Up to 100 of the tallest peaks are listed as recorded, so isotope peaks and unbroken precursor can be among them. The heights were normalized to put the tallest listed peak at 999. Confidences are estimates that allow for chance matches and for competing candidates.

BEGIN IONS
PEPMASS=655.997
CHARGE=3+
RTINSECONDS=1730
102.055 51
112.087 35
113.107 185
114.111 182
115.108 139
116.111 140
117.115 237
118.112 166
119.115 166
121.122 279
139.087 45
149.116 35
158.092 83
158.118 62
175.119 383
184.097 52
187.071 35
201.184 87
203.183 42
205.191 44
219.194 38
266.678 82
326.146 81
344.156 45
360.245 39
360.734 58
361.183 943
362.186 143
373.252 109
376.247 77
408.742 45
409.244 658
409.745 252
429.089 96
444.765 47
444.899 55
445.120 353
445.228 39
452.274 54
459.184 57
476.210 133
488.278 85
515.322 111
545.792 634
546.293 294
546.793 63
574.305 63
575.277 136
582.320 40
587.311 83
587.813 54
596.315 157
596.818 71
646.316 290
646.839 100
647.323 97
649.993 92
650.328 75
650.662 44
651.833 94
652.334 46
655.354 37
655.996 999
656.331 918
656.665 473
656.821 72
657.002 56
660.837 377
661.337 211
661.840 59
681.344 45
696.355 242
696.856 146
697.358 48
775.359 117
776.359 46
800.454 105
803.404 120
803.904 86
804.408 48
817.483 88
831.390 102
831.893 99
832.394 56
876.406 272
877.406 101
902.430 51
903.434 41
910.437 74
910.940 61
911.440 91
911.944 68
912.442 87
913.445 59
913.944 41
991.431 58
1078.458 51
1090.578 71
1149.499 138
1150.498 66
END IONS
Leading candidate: (+304.21)-ARLGDASDTEAVDGER
Conf.: 99%
Other contenders: n/a
Monoisotopic mass: 1964.9706 Da | Explained intensity: 82% | Bond coverage: 12 of 15 | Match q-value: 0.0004 | Order not fixed by the main ion series: L3-D5, G14-E15
Ion assignments: imm. E 102.055, imm. R-NH3 112.087, tag reporter 113.107, tag reporter 114.111, tag reporter 115.108, tag reporter 116.111, tag reporter 117.115, tag reporter 118.112, tag reporter 119.115, tag reporter 121.122, y1-NH3 158.092, y1 175.119, DA internal 187.071, b2 2+ 266.678, y3-NH3 344.156, y3 361.183, y3 M+1 362.186, b1 376.247, b5 2+ 409.244, b5 2+ M+1 409.745, b6 2+ 444.765, y4-NH3 459.184, y4 476.210, b7 2+ 488.278, b2-NH3 515.322, b8 2+ 545.792, b8 2+ M+1 546.293, b8 2+ M+2 546.793, y5 575.277, b9-H2O 2+ 587.311, b9-H2O 2+ M+1 587.813, b9 2+ 596.315, b9 2+ M+1 596.818, y6 646.316, y6 M+1 647.323, precursor-H2O 3+ 649.993, precursor-H2O 3+ M+1 650.328, precursor-H2O 3+ M+2 650.662, b10-H2O 2+ 651.833, b10-H2O 2+ M+1 652.334, precursor 3+ 655.996, precursor 3+ M+1 656.331, precursor 3+ M+2 656.665, precursor 3+ M+3 657.002, b10 2+ 660.837, b10 2+ M+1 661.337, b10 2+ M+2 661.840, b11 2+ 696.355, b11 2+ M+1 696.856, b11 2+ M+2 697.358, y7 775.359, y7 M+1 776.359, b5-NH3 800.454, b13 2+ 803.404, b13 2+ M+1 803.904, b13 2+ M+2 804.408, b5 817.483, y8 876.406, y8 M+1 877.406, y9 991.431, y10 1078.458, b8 1090.578, y11 1149.499, y11 M+1 1150.498

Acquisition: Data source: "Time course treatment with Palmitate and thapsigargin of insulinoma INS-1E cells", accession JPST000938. The specimen is from Rattus rattus. Protease: trypsin. The peptide ions were fragmented by HCD; the mass spectrometer was LTQ Orbitrap Velos.